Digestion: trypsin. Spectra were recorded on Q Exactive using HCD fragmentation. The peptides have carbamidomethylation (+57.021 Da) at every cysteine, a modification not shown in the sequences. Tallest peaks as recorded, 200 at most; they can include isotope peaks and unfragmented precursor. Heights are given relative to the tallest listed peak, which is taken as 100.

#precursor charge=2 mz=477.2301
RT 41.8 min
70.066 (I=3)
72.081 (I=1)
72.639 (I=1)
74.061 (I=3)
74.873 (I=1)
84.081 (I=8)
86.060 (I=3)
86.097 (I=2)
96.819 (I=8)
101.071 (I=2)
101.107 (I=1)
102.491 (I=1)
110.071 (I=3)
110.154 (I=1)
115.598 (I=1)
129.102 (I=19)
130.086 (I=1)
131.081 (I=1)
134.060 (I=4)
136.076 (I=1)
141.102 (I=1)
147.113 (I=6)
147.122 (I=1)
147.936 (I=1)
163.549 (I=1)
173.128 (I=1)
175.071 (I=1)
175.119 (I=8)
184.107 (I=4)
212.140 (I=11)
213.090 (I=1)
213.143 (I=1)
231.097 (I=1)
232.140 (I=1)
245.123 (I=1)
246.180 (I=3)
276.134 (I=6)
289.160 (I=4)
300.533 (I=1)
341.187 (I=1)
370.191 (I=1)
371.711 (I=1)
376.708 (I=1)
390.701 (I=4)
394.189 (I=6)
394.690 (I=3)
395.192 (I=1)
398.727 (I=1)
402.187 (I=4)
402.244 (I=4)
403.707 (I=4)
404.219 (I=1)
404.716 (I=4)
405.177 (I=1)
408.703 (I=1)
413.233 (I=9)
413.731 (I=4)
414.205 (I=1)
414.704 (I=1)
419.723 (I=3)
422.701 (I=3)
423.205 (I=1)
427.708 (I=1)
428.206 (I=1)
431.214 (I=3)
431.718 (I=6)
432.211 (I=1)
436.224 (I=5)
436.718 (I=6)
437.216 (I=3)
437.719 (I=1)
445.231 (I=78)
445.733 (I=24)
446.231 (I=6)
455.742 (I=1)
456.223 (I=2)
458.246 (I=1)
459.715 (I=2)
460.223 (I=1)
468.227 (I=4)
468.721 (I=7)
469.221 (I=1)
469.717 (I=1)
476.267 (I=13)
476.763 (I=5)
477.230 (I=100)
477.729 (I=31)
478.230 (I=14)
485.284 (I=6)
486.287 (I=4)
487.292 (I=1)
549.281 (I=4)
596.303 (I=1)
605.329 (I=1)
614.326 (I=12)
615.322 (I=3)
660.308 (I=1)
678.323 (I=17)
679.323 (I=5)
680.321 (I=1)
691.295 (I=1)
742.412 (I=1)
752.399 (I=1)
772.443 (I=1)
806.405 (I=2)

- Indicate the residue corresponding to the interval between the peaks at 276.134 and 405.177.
  For a gap of 129.043, the match is glutamate (E), with residue mass 129.043.

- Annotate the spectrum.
  - y1+, 175.119
- y2+, 289.160
- y3+, 402.244
- y4+, 549.281
- y5+, 678.323
- y6+, 806.405
- y6++, 403.707
- b2+, 276.134
- b3+, 405.177
- y4-CH4SO+, 485.284
- y5-CH4SO+, 614.326
- y5-H2O+, 660.308
- y6-CH4SO+, 742.412
- y6-CH4SO++, 371.711
- b2-CH4SO+, 212.140
- p-CH4SO++, 445.231
- p-H2O++, 468.227
- p-NH3++, 468.721
- p++, 477.230
- imm K-NH3, 84.081
- imm L/I, 86.097
- imm K, 101.107
- b2-CH4SO+ isotope, 213.143
- p-CH4SO++ isotope, 445.733
- p-CH4SO++ 2nd isotope, 446.231
- p-NH3++ isotope, 469.221
- p++ isotope, 477.729
- p++ 2nd isotope, 478.230
- y4-CH4SO+ isotope, 486.287
- y4-CH4SO+ 2nd isotope, 487.292
- y5+ isotope, 679.323
- y5+ 2nd isotope, 680.321

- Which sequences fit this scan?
  M(ox)KEM(ox)LNR 99%

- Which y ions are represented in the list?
  y1, y2, y3, y4, y5 and y6.

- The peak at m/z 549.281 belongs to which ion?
  m/z 549.281 = y4+; the last 4 residues (MLNR), charge 1+.

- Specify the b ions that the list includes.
  b2 and b3.